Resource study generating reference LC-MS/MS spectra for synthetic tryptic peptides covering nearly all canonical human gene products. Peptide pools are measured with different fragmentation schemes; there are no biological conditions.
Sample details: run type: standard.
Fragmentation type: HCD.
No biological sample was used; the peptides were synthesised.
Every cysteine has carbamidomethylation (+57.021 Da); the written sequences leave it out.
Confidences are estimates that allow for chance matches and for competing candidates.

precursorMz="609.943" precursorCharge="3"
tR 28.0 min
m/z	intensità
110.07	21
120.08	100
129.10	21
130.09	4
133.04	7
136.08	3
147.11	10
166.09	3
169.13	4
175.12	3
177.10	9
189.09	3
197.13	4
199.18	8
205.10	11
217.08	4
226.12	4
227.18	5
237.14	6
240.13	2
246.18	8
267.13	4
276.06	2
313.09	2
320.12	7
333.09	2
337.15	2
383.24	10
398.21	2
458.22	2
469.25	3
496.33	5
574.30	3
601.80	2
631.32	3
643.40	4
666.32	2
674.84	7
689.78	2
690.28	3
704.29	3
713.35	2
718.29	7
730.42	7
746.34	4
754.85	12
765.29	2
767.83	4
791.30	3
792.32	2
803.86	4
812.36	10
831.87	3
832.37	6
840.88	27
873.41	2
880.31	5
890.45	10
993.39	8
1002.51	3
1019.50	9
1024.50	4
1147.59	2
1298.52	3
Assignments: 120.08 F immonium, 840.88 y14^2, 110.07 H immonium, 129.10 y1-H2O, 754.85 y12^2, 205.10 b2, 890.45 y7, 383.24 y3, 147.11 y1, 812.36 y13^2, 1019.50 y8, 177.10 a2, 246.18 y2, 674.84 y11^2, 320.12 b3, 133.04 C(cam) immonium, 730.42 y6, 237.14 int(HV), 496.33 y4, 130.09 y1-NH3, 746.34 y12-NH3^2, 643.40 y5, 574.30 y9^2, 631.32 y10^2, 831.87 y14-H2O^2, 333.09 int(GDC), 276.06 int(DC), 1147.59 y9, 666.32 y11-NH3^2
Candidate: FGDCSNKECSFLHVK
Probability: 0.99
Runners-up: -
Modified residues: only the fixed ones
Elemental formula: C78H118N22O25S2
Calculated monoisotopic mass: 1826.8080 Da
Matched intensity: 72%